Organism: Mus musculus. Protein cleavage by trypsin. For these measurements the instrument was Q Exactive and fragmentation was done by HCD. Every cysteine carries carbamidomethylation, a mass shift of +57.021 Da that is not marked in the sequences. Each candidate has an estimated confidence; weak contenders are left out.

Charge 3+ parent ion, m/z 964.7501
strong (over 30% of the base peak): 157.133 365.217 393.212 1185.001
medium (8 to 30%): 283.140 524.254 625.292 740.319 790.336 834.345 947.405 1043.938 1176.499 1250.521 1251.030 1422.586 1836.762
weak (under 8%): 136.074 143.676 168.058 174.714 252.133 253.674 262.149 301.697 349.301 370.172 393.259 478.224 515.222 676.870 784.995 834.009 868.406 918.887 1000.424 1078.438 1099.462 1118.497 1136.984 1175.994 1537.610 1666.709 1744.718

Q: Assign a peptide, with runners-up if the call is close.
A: (-17.03)-QPAIMPGQSYGLEDGSCSYKDFSESR, probability 99%

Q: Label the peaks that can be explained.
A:
y2: 262.149
y4: 478.224
y5: 625.292
y6: 740.319
y7: 868.406
y9: 1118.497
y12: 1422.586
y13: 1537.610
y16: 1836.762
y16^2: 918.887
y17^2: 1000.424
y18^2: 1043.938
y21^2: 1185.001
y22^2: 1250.521
b4: 393.212
b5: 524.254
y19-NH3^2: 1099.462
y21-H2O^2: 1175.994
y21-NH3^2: 1176.499
a3: 252.133
a4: 365.217
int(PGQ): 283.140
int(PGQS): 370.172
imm(Y): 136.074
y22^2 isotope: 1251.030

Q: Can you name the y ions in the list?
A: y2, y4, y5, y6, y7, y9, y12, y13, y16, y17, y18, y21 and y22.

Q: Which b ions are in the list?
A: b4 and b5.

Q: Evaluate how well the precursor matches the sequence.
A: Theory gives m/z 964.7532; the error is then -3.2 ppm.

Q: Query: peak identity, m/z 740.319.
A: The peak at m/z 740.319 is y6: the last 6 residues (DFSESR), charge 1+.